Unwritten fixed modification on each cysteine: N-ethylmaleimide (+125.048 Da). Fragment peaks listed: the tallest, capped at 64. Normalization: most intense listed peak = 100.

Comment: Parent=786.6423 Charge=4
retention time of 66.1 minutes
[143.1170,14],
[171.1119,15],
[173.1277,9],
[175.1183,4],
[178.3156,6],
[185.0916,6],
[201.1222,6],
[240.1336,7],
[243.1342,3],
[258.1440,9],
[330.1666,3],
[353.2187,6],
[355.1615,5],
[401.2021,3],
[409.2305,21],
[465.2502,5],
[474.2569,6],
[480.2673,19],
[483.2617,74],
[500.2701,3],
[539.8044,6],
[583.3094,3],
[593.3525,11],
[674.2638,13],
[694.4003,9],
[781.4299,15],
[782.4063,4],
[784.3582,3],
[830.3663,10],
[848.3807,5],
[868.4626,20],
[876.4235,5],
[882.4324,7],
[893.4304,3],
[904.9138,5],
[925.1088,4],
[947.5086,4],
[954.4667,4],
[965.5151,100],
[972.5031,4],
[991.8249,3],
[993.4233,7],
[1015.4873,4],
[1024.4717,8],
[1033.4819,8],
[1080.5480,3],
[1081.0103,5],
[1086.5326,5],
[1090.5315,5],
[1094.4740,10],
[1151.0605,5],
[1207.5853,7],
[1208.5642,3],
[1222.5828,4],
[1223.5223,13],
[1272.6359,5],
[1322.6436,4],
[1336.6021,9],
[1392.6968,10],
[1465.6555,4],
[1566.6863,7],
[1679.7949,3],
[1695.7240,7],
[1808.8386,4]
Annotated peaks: 143.1170 (a2), 171.1119 (b2), 173.1277 (int. SL-CO), 175.1183 (y1), 185.0916 (int. PS), 201.1222 (int. SL), 240.1336 (b3-H2O), 243.1342 (int. LE), 258.1440 (b3), 330.1666 (int. SLE), 353.2187 (b4-H2O), 401.2021 (int. ASLE), 409.2305 (y3), 474.2569 (y9-H2O++), 480.2673 (y4), 483.2617 (y9++), 500.2701 (b5), 539.8044 (y10++), 583.3094 (b6-H2O), 593.3525 (y5), 694.4003 (y6), 781.4299 (y7), 868.4626 (y8), 876.4235 (y17++), 925.1088 (y25+++), 947.5086 (y9-H2O), 954.4667 (y18++), 965.5151 (y9), 972.5031 (b9), 991.8249 (y27+++), 1015.4873 (y28+++), 1024.4717 (b19-H2O++), 1033.4819 (b19++), 1081.0103 (b20-H2O++), 1086.5326 (y20++), 1151.0605 (y21++), 1207.5853 (y22++), 1322.6436 (y24++), 1392.6968 (b12)
Sequence: VASLETELETYRPASTDSDIPSSTLAPHR
Probability: 0.99
Formula: C134H215N37O50
Matched intensity: 75%
Backbone bonds with an ion: 19 of 28
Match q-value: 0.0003
Source protein: Uncharacterized protein (FGENESH: predicted gene_6.506, A0A0K3CFI2)
Residues: 594-622
Organism: Rhodotorula toruloides
Residues whose order the peaks leave open: T6-E7, T10-Y11, P13-D19, P27-H28

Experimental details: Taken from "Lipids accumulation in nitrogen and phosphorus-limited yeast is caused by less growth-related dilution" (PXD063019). Species in the dataset: Yarrowia lipolytica and Rhodotorula toruloides. Sample details: strain: IFO0880; material: cells; method: label-free data-dependent acquisition, Orbitrap Fusion Lumos. Peptides were generated by digestion with trypsin. Fragmentation = HCD.